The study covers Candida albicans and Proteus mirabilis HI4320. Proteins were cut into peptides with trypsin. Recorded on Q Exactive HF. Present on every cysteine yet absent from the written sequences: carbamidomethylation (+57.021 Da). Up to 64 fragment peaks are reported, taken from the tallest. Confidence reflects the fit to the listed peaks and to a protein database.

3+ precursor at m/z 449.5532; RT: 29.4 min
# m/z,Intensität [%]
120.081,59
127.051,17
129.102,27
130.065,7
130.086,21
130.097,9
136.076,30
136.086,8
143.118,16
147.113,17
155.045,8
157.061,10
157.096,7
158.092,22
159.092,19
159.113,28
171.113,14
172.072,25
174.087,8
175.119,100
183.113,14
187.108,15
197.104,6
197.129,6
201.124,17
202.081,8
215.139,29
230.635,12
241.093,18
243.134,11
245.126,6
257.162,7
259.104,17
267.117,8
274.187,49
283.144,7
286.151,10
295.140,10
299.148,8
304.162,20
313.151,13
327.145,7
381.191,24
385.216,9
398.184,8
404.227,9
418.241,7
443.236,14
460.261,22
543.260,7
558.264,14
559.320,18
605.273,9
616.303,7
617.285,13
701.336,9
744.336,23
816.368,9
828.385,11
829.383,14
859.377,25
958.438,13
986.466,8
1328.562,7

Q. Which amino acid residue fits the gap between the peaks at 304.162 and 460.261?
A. Taking the difference yields 156.099, in agreement with arginine (R), residue mass 156.101.

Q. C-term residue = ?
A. The residue is arginine (R).

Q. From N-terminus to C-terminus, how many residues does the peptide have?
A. Peptide length = 11 residues.

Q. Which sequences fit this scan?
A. LGNSVDWDRER (confidence 0.99)

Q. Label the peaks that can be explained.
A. 143.118 = a2 | 158.092 = y1-NH3 | 159.092 = W immonium | 171.113 = b2 | 175.119 = y1 | 230.635 = y3++ | 241.093 = internal-GNS-H2O | 257.162 = a3 | 259.104 = internal-GNS | 286.151 = y2-H2O | 304.162 = y2 | 381.191 = y5++ | 443.236 = y3-NH3 | 460.261 = y3 | 558.264 = y4-NH3 | 617.285 = y10++ | 744.336 = y5-NH3 | 859.377 = y6-NH3 | 958.438 = y7-NH3

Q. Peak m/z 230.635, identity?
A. The peak at m/z 230.635 belongs to y3++, i.e. the last 3 residues (RER), charge 2+.

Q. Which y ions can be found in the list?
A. y1, y2, y3, y5 and y10.